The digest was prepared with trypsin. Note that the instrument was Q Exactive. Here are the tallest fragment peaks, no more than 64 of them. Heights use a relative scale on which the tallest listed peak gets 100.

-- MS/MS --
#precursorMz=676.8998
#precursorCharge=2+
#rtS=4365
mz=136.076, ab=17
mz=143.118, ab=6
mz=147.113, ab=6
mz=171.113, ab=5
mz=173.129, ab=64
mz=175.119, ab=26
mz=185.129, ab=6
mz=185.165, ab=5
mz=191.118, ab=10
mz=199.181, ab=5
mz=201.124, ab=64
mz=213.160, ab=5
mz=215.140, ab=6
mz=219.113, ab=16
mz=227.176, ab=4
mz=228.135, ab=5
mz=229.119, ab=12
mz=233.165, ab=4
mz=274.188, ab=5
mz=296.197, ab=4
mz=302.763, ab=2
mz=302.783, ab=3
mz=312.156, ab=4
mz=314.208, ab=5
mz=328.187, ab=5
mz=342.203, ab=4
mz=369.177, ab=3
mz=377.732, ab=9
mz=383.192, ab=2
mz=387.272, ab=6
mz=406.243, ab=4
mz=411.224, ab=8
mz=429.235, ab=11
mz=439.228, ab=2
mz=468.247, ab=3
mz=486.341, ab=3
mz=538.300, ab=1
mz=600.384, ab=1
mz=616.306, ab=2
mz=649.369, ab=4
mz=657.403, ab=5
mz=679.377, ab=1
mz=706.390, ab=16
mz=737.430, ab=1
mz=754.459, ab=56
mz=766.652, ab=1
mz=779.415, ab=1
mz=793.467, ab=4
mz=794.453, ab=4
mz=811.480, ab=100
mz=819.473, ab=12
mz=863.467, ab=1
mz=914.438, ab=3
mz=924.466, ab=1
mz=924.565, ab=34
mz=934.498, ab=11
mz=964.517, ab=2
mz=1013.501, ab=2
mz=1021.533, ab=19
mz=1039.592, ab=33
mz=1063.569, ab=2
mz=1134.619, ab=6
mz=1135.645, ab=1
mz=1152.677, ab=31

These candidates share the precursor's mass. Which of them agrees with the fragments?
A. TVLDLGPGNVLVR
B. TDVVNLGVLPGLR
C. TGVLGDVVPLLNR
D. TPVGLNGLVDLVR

Pick A, TVLDLGPGNVLVR.

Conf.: 99%
Interpreted peaks: 811.480 [y8+] | 201.124 [b2+] | 173.129 [a2+] | 754.459 [y7+] | 924.565 [y9+] | 1039.592 [y10+] | 1152.677 [y11+] | 175.119 [y1+] | 229.119 [internal-LD] | 429.235 [b4+] | 377.732 [y7++] | 411.224 [b4-H2O+] | 387.272 [y3+] | 143.118 [internal-LG-CO] | 185.165 [internal-VL-CO] | 274.188 [y2+] | 314.208 [b3+] | 213.160 [internal-VL] | 171.113 [internal-LG] | 328.187 [internal-VLD] | 657.403 [y6+] | 406.243 [y8++] | 296.197 [b3-H2O+] | 794.453 [y8-NH3+] | 342.203 [internal-LDL] | 486.341 [y4+] | 383.192 [internal-DLGP] | 1135.645 [y11-NH3+] | 600.384 [y5+] | 737.430 [y7-NH3+]